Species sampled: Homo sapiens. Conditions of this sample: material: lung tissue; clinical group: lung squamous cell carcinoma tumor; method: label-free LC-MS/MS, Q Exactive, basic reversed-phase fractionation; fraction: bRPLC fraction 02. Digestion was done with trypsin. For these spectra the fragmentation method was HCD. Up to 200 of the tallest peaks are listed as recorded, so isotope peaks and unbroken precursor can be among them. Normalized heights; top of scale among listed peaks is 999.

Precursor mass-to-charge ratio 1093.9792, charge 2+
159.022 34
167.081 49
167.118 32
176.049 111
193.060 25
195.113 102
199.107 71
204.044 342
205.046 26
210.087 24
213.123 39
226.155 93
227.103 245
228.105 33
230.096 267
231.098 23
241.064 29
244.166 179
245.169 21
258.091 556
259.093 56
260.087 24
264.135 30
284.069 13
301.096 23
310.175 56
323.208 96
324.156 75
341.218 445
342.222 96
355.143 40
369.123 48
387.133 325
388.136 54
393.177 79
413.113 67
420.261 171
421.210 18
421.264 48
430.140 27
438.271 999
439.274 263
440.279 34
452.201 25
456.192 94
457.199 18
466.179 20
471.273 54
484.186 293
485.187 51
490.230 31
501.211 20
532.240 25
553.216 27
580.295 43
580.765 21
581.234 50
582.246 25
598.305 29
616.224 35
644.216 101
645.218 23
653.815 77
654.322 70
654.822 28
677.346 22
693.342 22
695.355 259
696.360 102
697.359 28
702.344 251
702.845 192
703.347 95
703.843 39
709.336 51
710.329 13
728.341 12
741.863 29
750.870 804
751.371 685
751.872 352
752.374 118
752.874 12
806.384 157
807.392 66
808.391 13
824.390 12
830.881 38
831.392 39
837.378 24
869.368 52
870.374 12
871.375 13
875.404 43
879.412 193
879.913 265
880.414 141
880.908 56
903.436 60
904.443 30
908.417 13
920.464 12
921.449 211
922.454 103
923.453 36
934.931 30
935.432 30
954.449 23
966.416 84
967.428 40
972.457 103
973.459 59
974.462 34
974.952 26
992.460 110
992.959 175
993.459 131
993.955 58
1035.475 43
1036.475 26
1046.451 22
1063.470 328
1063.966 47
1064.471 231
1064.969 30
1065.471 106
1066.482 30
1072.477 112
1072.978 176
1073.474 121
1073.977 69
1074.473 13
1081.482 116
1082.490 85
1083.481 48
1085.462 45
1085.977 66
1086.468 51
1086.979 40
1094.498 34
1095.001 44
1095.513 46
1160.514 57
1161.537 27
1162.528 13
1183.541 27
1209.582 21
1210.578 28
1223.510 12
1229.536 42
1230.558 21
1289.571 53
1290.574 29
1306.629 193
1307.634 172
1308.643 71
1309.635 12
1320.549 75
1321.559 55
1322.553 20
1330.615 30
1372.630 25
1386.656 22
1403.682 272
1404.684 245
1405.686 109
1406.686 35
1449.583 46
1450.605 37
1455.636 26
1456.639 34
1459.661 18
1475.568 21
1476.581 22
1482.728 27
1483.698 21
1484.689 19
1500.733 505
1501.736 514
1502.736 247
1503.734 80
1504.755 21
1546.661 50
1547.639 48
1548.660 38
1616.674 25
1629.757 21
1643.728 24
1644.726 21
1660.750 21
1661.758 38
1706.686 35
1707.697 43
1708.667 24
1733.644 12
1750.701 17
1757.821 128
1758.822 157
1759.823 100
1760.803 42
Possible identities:
1) (carb)-C(cam)PEPC(cam)PPPKC(cam)PEPC(cam)PPPK (99%)
PTMs: carbamylation on the N-terminus, carbamidomethylation on C1, carbamidomethylation on C5, carbamidomethylation on C10 and carbamidomethylation on C14; Calculated monoisotopic mass: 2185.9417 Da; Mass error: +1.0 ppm; Share of listed intensity explained: 80%; Observed mass: 2185.944 Da; Residues the ladder does not order: P17-K18
Identified fragments:
- 167.118: int PP-CO
- 176.049: a(1)
- 195.113: int PP
- 199.107: int PE-CO
- 204.044: b(1)
- 205.046: b(1)+i
- 226.155: y(2)-H2O
- 227.103: int PE
- 228.105: int PE+i
- 230.096: int PC(cam)-CO
- 231.098: int PC(cam)-CO+i
- 244.166: y(2)
- 245.169: y(2)+i
- 258.091: int PC(cam)
- 259.093: int PC(cam)+i
- 301.096: b(2)
- 323.208: y(3)-H2O
- 324.156: int PEP
- 341.218: y(3)
- 342.222: y(3)+i
- 355.143: int PC(cam)P
- 369.123: int EPC(cam)-H2O
- 387.133: int EPC(cam)
- 388.136: int EPC(cam)+i
- 420.261: y(4)-H2O
- 421.264: y(4)-H2O+i
- 430.140: b(3)
- 438.271: y(4)
- 439.274: y(4)+i
- 440.279: y(4)+2i
- 484.186: int PEPC(cam)
- 485.187: int PEPC(cam)+i
- 532.240: y(9)-H2O(2+)
- 580.295: int PPPKC(cam)
- 581.234: int PEPC(cam)P
- 598.305: y(5)
- 653.815: y(11)(2+)
- 654.322: y(11)(2+)+i
- 654.822: y(11)(2+)+2i
- 677.346: int PC(cam)PPPK
- 693.342: y(12)-H2O(2+)
- 695.355: y(6)
- 696.360: y(6)+i
- 697.359: y(6)+2i
- 702.344: y(12)(2+)
- 702.845: y(12)(2+)+i
- 703.347: y(12)(2+)+2i
- 703.843: y(12)(2+)+3i
- 709.336: int PPKC(cam)PE
- 741.863: y(13)-H2O(2+)
- 750.870: y(13)(2+)
- 751.371: y(13)(2+)+i
- 751.872: y(13)(2+)+2i
- 752.374: y(13)(2+)+3i
- 806.384: y(7)-H2O
- 807.392: y(7)-H2O+i
- 808.391: y(7)-H2O+2i
- 824.390: y(7)
- 830.881: y(14)(2+)
- 879.412: y(15)(2+)
- 879.913: y(15)(2+)+i
- 880.414: y(15)(2+)+2i
- 880.908: y(15)(2+)+3i
- 903.436: y(8)-H2O
- 904.443: y(8)-H2O+i
- 921.449: y(8)
- 922.454: y(8)+i
- 923.453: y(8)+2i
- 934.931: y(16)-H2O(2+)
- 935.432: y(16)-H2O(2+)+i
- 992.460: y(17)(2+)
- 992.959: y(17)(2+)+i
- 993.459: y(17)(2+)+2i
- 993.955: y(17)(2+)+3i
- 1063.470: y(9)-H2O
- 1064.471: y(9)-H2O+i
- 1065.471: y(9)-H2O+2i
- 1066.482: y(9)-H2O+3i
- 1081.482: y(9)
- 1082.490: y(9)+i
- 1085.462: parent-NH3(2+)
- 1209.582: y(10)
- 1210.578: y(10)+i
- 1306.629: y(11)
- 1307.634: y(11)+i
- 1308.643: y(11)+2i
- 1386.656: y(12)-NH3
- 1403.682: y(12)
- 1404.684: y(12)+i
- 1405.686: y(12)+2i
- 1406.686: y(12)+3i
- 1475.568: b(12)-NH3
- 1476.581: b(12)-NH3+i
- 1482.728: y(13)-H2O
- 1483.698: y(13)-NH3
- 1484.689: y(13)-NH3+i
- 1500.733: y(13)
- 1501.736: y(13)+i
- 1502.736: y(13)+2i
- 1503.734: y(13)+3i
- 1643.728: y(14)-NH3
- 1644.726: y(14)-NH3+i
- 1660.750: y(14)
- 1661.758: y(14)+i
- 1757.821: y(15)
- 1758.822: y(15)+i
- 1759.823: y(15)+2i